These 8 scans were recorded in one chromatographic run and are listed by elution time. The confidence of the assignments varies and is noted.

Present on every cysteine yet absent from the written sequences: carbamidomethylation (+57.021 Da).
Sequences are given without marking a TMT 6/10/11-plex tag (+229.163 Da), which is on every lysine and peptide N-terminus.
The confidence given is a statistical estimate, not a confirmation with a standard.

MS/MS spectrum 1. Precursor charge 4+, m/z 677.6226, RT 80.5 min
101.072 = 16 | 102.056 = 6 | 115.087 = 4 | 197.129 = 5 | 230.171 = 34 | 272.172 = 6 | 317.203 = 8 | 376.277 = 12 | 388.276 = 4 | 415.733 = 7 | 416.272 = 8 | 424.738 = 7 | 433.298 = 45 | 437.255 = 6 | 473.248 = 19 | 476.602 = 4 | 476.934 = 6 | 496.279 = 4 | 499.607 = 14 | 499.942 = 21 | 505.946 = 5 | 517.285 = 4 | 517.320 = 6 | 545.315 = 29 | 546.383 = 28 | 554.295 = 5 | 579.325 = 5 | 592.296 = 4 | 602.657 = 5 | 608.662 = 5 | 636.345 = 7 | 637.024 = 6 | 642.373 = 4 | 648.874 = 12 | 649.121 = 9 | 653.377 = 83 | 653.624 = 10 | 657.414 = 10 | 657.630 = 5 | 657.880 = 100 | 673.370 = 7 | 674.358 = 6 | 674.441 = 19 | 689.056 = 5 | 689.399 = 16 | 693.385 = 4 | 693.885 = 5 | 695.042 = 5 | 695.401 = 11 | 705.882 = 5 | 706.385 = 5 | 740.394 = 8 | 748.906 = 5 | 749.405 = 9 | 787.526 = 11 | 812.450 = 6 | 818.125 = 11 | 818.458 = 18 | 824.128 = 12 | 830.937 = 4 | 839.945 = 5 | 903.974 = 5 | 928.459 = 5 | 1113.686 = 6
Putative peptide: SVEERDVINRS[+79.9663]PTQLQLGK (firm, 98%)
Calculated mass: 2706.4471 Da; Precursor mass error: +5.2 ppm; Share of listed intensity explained: 44%
What each peak is: 101.072 [imm. Q]; 102.056 [imm. E]; 230.171 [intact tag]; 317.203 [b1]; 376.277 [y1]; 388.276 [a2]; 415.733 [b5²⁺]; 416.272 [b2]; 433.298 [y2]; 473.248 [b6²⁺]; 476.602 [b10³⁺]; 476.934 [b10³⁺ M+1]; 517.320 [a3]; 545.315 [b3]; 546.383 [y3]; 579.325 [b8²⁺]; 636.345 [b9²⁺]; 657.414 [y4-NH3]; 673.370 [prec-NH3⁴⁺]; 674.358 [b4]; 674.441 [y4]; 705.882 [b10-NH3²⁺]; 706.385 [b10-NH3²⁺ M+1]; 748.906 [b11-H3PO4²⁺]; 749.405 [b11-H3PO4²⁺ M+1]; 787.526 [y5]; 812.450 [b5-H2O]; 928.459 [b6-NH3]; 1113.686 [y8]

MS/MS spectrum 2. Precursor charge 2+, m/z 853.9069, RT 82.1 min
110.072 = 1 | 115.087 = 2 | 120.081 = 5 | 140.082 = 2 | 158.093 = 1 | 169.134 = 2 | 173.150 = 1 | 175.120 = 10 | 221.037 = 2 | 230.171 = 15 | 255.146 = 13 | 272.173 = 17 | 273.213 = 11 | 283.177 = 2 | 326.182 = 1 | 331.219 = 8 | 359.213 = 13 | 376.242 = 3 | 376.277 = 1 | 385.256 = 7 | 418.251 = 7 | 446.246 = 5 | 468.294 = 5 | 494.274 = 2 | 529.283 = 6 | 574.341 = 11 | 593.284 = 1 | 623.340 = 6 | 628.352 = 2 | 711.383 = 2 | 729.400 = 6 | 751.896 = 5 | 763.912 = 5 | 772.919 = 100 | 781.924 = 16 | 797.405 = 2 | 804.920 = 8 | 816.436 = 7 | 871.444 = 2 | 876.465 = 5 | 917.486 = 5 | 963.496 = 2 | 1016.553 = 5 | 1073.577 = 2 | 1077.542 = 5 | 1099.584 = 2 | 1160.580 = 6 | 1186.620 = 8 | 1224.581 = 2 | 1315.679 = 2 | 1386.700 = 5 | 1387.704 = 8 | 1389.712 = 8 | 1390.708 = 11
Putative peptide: ESM[+15.9949]VTFSNT[+79.9663]LPR (good, 85%) or ESM[+15.9949]VTFS[+79.9663]NTLPR (speculative, 10%)
Calculated mass: 1705.7949 Da; Precursor mass error: +2.5 ppm; Share of listed intensity explained: 41%
What each peak is for the leading candidate: 120.081 [imm. F]; 158.093 [y1-NH3]; 175.120 [y1]; 230.171 [intact tag]; 255.146 [y2-NH3]; 272.173 [y2]; 331.219 [a1]; 359.213 [b1]; 385.256 [y3]; 418.251 [a2]; 446.246 [b2]; 468.294 [y4-H3PO4]; 529.283 [b3-CH4SO]; 593.284 [b3]; 628.352 [b4-CH4SO]; 729.400 [b5-CH4SO]; 804.920 [prec-H3PO4²⁺]; 816.436 [y7-H3PO4]; 876.465 [b6-CH4SO]; 917.486 [y8-H3PO4]; 963.496 [b7-CH4SO]; 1016.553 [y9-H3PO4]; 1077.542 [b8-CH4SO]; 1224.581 [b9-H3PO4]

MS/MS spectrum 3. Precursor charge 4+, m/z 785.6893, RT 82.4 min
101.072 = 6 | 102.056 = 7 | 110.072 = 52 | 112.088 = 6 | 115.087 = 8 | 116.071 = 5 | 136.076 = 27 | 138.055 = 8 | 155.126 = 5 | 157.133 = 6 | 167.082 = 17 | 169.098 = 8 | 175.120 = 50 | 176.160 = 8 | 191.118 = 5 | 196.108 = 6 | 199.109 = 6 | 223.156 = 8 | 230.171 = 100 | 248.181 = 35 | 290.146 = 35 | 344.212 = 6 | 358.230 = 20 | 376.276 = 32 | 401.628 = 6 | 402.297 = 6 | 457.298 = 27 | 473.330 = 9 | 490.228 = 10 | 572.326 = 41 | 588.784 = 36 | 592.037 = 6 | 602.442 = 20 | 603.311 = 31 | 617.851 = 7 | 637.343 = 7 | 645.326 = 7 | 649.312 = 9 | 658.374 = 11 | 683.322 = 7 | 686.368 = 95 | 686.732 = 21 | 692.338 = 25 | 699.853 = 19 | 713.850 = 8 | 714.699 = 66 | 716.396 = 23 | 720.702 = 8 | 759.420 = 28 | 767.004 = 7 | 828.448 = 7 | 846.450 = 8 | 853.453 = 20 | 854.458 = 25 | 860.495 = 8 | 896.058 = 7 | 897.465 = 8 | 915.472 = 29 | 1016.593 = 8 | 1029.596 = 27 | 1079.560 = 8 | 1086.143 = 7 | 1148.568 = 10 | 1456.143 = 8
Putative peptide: GGIDNPAIT[+79.9663]SDQEVDDKKIK (tentative, 45%) or GGIDNPAITS[+79.9663]DQEVDDKKIK (tentative, 45%)
What each peak is for the leading candidate: 101.072 [imm. Q]; 102.056 [imm. E]; 230.171 [intact tag]; 344.212 [b2]; 376.276 [y1]; 457.298 [b3]; 572.326 [b4]; 602.442 [y4²⁺]; 658.374 [a5]; 686.368 [b5]; 767.004 [y7²⁺]; 854.458 [b7]

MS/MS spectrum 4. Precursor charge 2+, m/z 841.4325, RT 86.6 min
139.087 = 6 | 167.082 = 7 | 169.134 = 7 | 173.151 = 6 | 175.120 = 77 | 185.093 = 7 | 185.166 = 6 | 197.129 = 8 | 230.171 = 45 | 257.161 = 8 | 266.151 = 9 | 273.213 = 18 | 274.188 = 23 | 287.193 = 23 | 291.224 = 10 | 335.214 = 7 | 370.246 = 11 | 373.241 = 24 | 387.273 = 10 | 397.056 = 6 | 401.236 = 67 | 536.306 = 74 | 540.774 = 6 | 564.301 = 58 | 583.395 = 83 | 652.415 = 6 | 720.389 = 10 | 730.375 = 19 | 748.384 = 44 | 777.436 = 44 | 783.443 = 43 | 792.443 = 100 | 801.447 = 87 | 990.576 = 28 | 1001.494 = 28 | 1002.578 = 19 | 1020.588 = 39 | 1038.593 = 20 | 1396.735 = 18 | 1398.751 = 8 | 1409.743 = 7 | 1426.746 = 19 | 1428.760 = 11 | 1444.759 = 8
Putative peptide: GNYPSPSS[+79.9663]PVIVR (good, 95%) or GNYPSPS[+79.9663]SPVIVR (speculative, 5%)
Calculated mass: 1680.8439 Da; Precursor mass error: +3.9 ppm; Share of listed intensity explained: 67%
What each peak is for the leading candidate: 167.082 [int. PS-H2O]; 169.134 [int. PV-CO]; 175.120 [y1]; 185.093 [int. PS]; 197.129 [int. PV]; 230.171 [intact tag]; 257.161 [y2-NH3]; 274.188 [y2]; 287.193 [b1]; 370.246 [y3-NH3]; 373.241 [a2]; 387.273 [y3]; 401.236 [b2]; 536.306 [a3]; 564.301 [b3]; 583.395 [y5]; 652.415 [y6-H3PO4]; 720.389 [a5]; 730.375 [b5-H2O]; 748.384 [b5]; 792.443 [prec-H3PO4²⁺]; 1001.494 [b8-H3PO4]; 1020.588 [y10-H3PO4]

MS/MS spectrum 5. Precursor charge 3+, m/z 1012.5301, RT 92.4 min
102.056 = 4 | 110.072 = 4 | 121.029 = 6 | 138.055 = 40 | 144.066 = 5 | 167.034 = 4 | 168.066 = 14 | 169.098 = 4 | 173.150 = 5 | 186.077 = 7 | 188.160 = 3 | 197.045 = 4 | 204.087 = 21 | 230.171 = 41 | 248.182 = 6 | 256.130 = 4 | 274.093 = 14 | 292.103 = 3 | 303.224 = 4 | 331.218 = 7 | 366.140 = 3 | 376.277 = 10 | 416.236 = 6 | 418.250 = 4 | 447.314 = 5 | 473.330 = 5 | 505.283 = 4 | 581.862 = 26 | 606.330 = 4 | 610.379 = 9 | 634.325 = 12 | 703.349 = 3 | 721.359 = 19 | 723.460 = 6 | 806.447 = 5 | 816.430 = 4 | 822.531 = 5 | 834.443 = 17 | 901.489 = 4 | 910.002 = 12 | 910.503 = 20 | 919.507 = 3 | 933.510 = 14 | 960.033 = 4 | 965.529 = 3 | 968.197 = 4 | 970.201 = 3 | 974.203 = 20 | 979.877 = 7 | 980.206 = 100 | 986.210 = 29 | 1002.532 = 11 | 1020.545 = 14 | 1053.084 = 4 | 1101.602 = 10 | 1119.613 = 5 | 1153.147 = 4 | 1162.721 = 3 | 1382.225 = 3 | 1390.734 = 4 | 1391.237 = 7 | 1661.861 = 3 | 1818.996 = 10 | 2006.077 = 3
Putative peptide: TSSESIVSVPASSTSGS[+79.9663]PSRVIYAK (good, 90%)
Calculated mass: 3034.5630 Da; Precursor mass error: +1.8 ppm; Share of listed intensity explained: 47%
What each peak is: 102.056 [imm. E]; 230.171 [intact tag]; 256.130 [int. PAS]; 303.224 [a1]; 331.218 [b1]; 376.277 [y1]; 418.250 [b2]; 447.314 [y2]; 505.283 [b3]; 581.862 [y8²⁺]; 606.330 [a4]; 610.379 [y3]; 634.325 [b4]; 703.349 [b5-H2O]; 721.359 [b5]; 723.460 [y4]; 806.447 [a6]; 816.430 [b6-H2O]; 822.531 [y5]; 834.443 [b6]; 910.002 [y16-H3PO4²⁺]; 910.503 [y16-H3PO4²⁺ M+1]; 933.510 [b7]; 979.877 [prec-H3PO4³⁺]; 1002.532 [b8-H2O]; 1020.545 [b8]; 1101.602 [b9-H2O]; 1119.613 [b9]; 1162.721 [y8]; 1661.861 [y13]; 1818.996 [y16-H3PO4]

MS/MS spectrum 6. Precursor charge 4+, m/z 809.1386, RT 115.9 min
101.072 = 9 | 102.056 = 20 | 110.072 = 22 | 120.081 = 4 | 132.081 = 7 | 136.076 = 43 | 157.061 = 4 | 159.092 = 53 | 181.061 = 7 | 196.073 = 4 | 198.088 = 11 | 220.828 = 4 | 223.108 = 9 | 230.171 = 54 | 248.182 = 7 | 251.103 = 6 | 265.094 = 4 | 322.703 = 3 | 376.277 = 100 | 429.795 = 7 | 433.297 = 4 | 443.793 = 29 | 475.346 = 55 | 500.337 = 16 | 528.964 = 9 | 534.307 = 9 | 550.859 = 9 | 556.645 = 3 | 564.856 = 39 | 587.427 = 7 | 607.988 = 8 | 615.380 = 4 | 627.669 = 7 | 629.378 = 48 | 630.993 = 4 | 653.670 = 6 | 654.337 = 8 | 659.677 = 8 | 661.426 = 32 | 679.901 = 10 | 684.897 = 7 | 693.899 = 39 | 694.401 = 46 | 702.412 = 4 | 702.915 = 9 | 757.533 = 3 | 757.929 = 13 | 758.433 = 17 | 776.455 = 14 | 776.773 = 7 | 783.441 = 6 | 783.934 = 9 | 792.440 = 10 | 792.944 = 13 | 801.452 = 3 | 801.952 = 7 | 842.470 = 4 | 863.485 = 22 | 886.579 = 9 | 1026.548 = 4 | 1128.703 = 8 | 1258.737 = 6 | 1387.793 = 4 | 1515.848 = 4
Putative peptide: KVAELEEEQS[+79.9663]QGS[+79.9663]SSYSDWVK (speculative, 25%) or KVAELEEEQS[+79.9663]QGSS[+79.9663]SYSDWVK (speculative, 20%) or KVAELEEEQS[+79.9663]QGSSS[+79.9663]YSDWVK (speculative, 20%) or KVAELEEEQSQGS[+79.9663]S[+79.9663]SYSDWVK (speculative, 10%) or another sequence or form (speculative, 25%)
What each peak is for the leading candidate: 101.072 [imm. Q]; 102.056 [imm. E]; 136.076 [imm. Y]; 159.092 [imm. W]; 223.108 [int. SY-CO]; 230.171 [intact tag]; 251.103 [int. SY]; 322.703 [y3-NH3²⁺]; 376.277 [y1]; 443.793 [b4²⁺]; 475.346 [y2]; 500.337 [b5²⁺]; 564.856 [b6²⁺]; 587.427 [b1]; 629.378 [b7²⁺]; 661.426 [y3]; 684.897 [b8-H2O²⁺]; 693.899 [b8²⁺]; 694.401 [b8²⁺ M+1]; 757.533 [b3]; 757.929 [b9²⁺]; 758.433 [b9²⁺ M+1]; 776.455 [y4]; 792.440 [b10-H3PO4²⁺]; 792.944 [b10-H3PO4²⁺ M+1]; 863.485 [y5]; 886.579 [b4]; 1026.548 [y6]; 1128.703 [b6]

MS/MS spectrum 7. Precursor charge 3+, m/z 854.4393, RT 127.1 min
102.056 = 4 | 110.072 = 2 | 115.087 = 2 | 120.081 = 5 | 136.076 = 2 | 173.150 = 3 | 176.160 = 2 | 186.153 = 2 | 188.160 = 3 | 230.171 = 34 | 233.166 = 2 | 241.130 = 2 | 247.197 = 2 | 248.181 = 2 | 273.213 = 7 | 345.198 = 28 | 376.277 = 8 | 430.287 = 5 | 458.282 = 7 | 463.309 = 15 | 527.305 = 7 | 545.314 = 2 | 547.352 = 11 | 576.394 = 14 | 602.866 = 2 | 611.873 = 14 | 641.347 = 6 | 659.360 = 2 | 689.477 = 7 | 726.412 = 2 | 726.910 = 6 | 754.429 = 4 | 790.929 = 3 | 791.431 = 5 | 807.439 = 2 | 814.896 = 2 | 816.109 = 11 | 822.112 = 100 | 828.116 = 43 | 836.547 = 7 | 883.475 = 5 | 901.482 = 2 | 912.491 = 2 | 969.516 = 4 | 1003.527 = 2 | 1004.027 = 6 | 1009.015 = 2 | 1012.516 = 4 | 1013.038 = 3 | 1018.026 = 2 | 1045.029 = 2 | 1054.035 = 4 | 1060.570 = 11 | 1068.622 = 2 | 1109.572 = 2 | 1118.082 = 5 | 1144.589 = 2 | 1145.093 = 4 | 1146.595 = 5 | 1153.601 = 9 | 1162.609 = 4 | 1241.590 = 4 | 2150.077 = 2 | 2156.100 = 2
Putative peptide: DIS[+79.9663]NLEENDETRFILSK (firm, 99%)
Calculated mass: 2560.2828 Da; Precursor mass error: +5.2 ppm; Share of listed intensity explained: 42%
What each peak is: 102.056 [imm. E]; 120.081 [imm. F]; 230.171 [intact tag]; 345.198 [b1]; 376.277 [y1]; 430.287 [a2]; 458.282 [b2]; 463.309 [y2]; 527.305 [b3-H3PO4]; 547.352 [y7²⁺]; 576.394 [y3]; 602.866 [y8-H2O²⁺]; 611.873 [y8²⁺]; 641.347 [b4-H3PO4]; 689.477 [y4]; 726.412 [y10²⁺]; 754.429 [b5-H3PO4]; 790.929 [y11²⁺]; 791.431 [y11²⁺ M+1]; 836.547 [y5]; 883.475 [b6-H3PO4]; 1003.527 [y15-H3PO4²⁺]; 1012.516 [b7-H3PO4]; 1241.590 [b9-H3PO4]

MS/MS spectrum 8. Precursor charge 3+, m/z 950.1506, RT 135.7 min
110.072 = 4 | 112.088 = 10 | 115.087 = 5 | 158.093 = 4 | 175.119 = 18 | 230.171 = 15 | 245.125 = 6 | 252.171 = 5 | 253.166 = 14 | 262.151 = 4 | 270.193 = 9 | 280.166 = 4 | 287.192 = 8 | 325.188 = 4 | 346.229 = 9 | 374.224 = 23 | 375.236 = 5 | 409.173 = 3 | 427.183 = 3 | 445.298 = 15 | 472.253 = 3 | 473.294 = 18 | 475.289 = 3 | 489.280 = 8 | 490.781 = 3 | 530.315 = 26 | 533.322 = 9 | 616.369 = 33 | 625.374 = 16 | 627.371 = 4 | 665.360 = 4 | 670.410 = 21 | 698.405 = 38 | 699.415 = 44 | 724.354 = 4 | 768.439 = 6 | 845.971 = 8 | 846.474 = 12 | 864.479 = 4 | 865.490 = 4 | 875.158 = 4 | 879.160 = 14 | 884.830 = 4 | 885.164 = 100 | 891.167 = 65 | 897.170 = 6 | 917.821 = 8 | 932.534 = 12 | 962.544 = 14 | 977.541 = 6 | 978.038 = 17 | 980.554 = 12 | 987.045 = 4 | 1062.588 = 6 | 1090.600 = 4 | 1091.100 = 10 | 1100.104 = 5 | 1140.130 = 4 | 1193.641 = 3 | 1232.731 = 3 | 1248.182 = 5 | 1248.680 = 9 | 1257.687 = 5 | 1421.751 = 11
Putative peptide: GSVGPAPS[+79.9663]LSELDLRPPS[+79.9663]PINLSR (fair, 70%) or GSVGPAPSLS[+79.9663]ELDLRPPS[+79.9663]PINLSR (speculative, 30%)
What each peak is for the leading candidate: 112.088 [imm. R-NH3]; 158.093 [y1-NH3]; 175.119 [y1]; 230.171 [intact tag]; 245.125 [y2-NH3]; 262.151 [y2]; 270.193 [int. LR]; 287.192 [b1]; 325.188 [int. PIN]; 346.229 [a2]; 374.224 [b2]; 375.236 [y3]; 445.298 [a3]; 472.253 [y4-NH3]; 473.294 [b3]; 489.280 [y4]; 530.315 [b4]; 616.369 [y11-H3PO4²⁺]; 627.371 [b5]; 665.360 [y11²⁺]; 670.410 [a6]; 698.405 [b6]; 699.415 [y6]; 768.439 [y7-H3PO4]; 845.971 [b15-H3PO4²⁺]; 846.474 [b15-H3PO4²⁺ M+1]; 864.479 [b8-H3PO4]; 865.490 [y8-H3PO4]; 962.544 [y9-H3PO4]; 1193.641 [b11-H3PO4]; 1421.751 [b13-H3PO4]

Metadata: The sample was obtained from Mus musculus. Protease used: trypsin. The fragmentation method was HCD.